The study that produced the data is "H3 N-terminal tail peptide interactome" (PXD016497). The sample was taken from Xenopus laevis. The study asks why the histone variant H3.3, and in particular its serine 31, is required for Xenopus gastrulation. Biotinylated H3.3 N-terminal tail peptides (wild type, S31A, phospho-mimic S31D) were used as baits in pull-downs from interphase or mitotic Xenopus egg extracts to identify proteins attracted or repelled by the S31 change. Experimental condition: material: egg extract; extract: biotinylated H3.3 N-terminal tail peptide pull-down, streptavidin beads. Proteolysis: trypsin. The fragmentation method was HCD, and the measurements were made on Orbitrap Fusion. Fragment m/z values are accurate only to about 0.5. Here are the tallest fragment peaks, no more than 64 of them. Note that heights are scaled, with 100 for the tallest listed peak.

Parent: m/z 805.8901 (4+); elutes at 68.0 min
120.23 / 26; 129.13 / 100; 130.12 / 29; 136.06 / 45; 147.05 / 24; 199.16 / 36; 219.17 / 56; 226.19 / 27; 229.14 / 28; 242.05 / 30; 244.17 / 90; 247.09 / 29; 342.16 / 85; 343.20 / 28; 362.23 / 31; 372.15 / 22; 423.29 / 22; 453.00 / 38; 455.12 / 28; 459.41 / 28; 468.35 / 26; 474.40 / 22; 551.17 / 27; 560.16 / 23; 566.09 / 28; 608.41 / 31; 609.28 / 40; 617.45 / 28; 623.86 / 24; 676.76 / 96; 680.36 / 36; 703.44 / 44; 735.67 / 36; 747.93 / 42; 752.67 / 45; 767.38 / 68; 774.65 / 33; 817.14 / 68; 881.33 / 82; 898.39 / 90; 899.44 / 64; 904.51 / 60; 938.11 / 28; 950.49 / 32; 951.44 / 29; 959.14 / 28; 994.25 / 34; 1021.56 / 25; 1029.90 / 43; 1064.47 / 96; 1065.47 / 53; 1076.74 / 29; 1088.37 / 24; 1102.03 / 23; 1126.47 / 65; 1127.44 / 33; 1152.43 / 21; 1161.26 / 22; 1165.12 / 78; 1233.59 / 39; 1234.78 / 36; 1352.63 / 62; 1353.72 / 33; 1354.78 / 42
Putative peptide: VGNRYQADITDLLEEGAEDGRDQANLETK
Match confidence: highly likely, 90%
Modified residues: none; Molecular formula: C133H214N40O53; Precursor mass error: +1.0 ppm; Bond coverage: 11 of 28; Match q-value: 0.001; From protein: Metastasis associated 1 S homeolog isoform X1 (mta1.S, A0A8J1LLV2); Species: Xenopus laevis; Measured neutral mass: 3219.531 Da
Identified fragments:
- a2 or y1-18, 129.13
- y16^2, 881.33
- y15^2, 817.14
- b8, 904.51
- imm(Y), 136.06
- y14^2, 752.67
- b11, 1233.59
- b8^2, 453.00
- y20^3, 735.67
- b11 iso1, 1234.78
- y18^2, 994.25
- y17^2, 938.11
- b11^2, 617.45
- y1, 147.05
- y11^2, 623.86
- b10^2, 560.16
- b21^2, 1152.43